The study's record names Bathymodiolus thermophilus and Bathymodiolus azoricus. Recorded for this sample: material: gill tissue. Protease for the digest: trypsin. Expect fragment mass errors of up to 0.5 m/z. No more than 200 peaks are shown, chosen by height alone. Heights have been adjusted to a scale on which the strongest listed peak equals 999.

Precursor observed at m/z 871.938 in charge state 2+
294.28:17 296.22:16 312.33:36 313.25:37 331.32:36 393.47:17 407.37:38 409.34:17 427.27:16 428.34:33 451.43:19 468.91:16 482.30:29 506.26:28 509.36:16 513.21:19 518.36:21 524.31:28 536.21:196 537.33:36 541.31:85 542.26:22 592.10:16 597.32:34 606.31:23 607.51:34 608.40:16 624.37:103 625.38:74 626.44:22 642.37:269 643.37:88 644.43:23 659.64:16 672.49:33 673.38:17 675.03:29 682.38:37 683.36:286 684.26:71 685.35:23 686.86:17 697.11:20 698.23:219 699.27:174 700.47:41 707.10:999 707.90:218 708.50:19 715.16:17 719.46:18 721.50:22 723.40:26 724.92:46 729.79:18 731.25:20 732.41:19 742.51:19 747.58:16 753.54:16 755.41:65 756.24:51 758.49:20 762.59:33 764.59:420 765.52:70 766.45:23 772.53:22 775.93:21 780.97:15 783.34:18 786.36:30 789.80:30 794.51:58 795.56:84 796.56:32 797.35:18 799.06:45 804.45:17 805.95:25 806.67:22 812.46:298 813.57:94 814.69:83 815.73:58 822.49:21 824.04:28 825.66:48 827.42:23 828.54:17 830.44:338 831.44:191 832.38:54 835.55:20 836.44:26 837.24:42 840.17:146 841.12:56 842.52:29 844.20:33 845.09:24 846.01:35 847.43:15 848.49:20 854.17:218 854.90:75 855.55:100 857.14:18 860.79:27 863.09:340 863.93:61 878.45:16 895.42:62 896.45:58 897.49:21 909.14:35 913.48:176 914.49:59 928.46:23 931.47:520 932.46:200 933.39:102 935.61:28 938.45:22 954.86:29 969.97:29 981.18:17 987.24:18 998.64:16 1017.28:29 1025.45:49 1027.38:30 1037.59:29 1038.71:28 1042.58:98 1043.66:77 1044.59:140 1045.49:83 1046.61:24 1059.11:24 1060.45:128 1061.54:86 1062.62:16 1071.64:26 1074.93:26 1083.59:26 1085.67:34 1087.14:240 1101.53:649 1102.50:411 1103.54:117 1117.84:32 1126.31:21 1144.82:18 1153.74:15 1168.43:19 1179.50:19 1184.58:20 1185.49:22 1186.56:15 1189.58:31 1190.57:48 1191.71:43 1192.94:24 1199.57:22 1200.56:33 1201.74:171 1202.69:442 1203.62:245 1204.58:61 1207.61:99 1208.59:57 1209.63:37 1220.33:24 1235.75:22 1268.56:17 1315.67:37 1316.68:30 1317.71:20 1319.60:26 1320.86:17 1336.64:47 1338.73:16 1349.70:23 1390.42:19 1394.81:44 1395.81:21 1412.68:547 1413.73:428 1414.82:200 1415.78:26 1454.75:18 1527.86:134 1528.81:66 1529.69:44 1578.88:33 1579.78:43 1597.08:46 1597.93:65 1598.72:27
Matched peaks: 407.37 -> y3 +M[+15.9949]IK | 536.21 -> y4 +E | 683.36 -> y5 +F | 830.44 -> y6 +F | 931.47 -> y7 +T | 1044.59 -> y8 +L | 1101.53 -> y9 +G | 1202.69 -> y10 +T | 1315.67 -> y11 +L | 1412.68 -> y12 +P | 707.10 -> y12^2+ | 1527.86 -> y13 +D | 764.59 -> y13^2+ | 541.31 -> b5 | 642.37 -> b6 +T | 812.46 -> b8 +GL | 913.48 -> b9 +T | 1060.45 -> b10 +F | 1207.61 -> b11 +F | 1336.64 -> b12 +E | 1083.59 -> y9-H2O | 1184.58 -> y10-H2O | 1394.81 -> y12-H2O | 524.31 -> b5-NH3 | 624.37 -> b6-H2O | 682.38 -> b7-NH3 | 794.51 -> b8-H2O | 895.42 -> b9-H2O | 1042.58 -> b10-H2O | 1189.58 -> b11-H2O | 1190.57 -> b11-NH3 | 1319.60 -> b12-NH3 | 1579.78 -> b14-NH3 | 863.09 -> p-H2O^2+ | 537.33 -> y4 13C | 542.26 -> b5 13C | 643.37 -> b6 13C | 684.26 -> y5 13C | 813.57 -> b8 13C | 831.44 -> y6 13C | 932.46 -> y7 13C | 1043.66 -> b10-H2O 13C | 1045.49 -> y8 13C | 1061.54 -> b10 13C | 1102.50 -> y9 13C | 1191.71 -> b11-NH3 13C | 1203.62 -> y10 13C | 1208.59 -> b11 13C | 1316.68 -> y11 13C | 1413.73 -> y12 13C | 1528.81 -> y13 13C
Hits:
  NTDPLTGLTFFEM[+15.9949]IK, probability 0.99
Formula: C79H123N17O25S; Calculated mass: 1741.8597 Da; Backbone bonds with an ion: 11 of 14; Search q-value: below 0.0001; Neutral mass: 1741.861 Da; Residues whose order the peaks leave open: N1-T2, M13-K15